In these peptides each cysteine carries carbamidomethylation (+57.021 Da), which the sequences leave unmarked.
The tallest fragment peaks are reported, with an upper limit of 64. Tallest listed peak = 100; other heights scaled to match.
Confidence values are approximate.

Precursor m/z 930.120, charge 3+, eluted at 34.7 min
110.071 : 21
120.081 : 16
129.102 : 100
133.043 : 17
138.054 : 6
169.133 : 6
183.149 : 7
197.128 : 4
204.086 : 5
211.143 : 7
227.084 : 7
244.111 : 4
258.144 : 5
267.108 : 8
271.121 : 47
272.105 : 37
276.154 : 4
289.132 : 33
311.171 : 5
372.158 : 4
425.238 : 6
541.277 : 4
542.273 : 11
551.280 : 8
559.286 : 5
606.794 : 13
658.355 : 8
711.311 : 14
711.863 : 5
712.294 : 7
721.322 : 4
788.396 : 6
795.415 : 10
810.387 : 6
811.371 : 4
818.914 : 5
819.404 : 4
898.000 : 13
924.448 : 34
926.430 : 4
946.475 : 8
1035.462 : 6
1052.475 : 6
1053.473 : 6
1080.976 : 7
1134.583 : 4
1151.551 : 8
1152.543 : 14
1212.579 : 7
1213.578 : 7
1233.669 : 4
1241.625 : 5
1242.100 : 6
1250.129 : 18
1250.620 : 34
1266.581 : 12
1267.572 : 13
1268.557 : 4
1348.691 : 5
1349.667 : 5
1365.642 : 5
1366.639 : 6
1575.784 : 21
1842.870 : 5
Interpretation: CKPVNTFVHEPLVDVQNVCFQEK via the M+1 peak (confidence 75%) / CKPVNTFVHEPLVDVQN(deam)VCFQEK (confidence 10%) / CKPVNTFVHEPLVDVQ(deam)NVCFQEK (confidence 5%)
Observed mass: 2787.338 Da (M+1 peak)
Annotated peaks for the leading candidate:
m/z 110.071: immonium H
m/z 120.081: immonium F
m/z 129.102: y1-H2O
m/z 133.043: a1
m/z 169.133: int(PV-CO)
m/z 183.149: int(PL-CO)
m/z 197.128: int(PV)
m/z 211.143: int(PL)
m/z 258.144: y2-H2O
m/z 267.108: int(HE)
m/z 271.121: b2-H2O
m/z 272.105: b2-NH3
m/z 276.154: y2
m/z 289.132: b2
m/z 311.171: int(PVN)
m/z 425.238: int(PLVD)
m/z 542.273: b9²⁺
m/z 551.280: y4
m/z 559.286: int(PVNTF)
m/z 606.794: b10²⁺
m/z 658.355: int(PVNTFV)
m/z 711.311: y5
m/z 711.863: b12²⁺
m/z 788.396: y13²⁺
m/z 810.387: y6
m/z 818.914: b14²⁺
m/z 946.475: b8
m/z 1035.462: y8-NH3
m/z 1052.475: y8
m/z 1053.473: y8+i
m/z 1151.551: y9
m/z 1212.579: b10
m/z 1213.578: b10+i
m/z 1250.129: y21²⁺
m/z 1250.620: y21²⁺+i
m/z 1266.581: y10
m/z 1365.642: y11
m/z 1366.639: y11+i
m/z 1575.784: y13

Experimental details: The origin of the sample is Homo sapiens. Experimental condition: material: urine; clinical group: healthy; extract: protein fraction (ultrafiltration retentate, digested); fraction: fraction 7-9; method: LC-MS/MS, Q Exactive. The peptide ions were fragmented by HCD.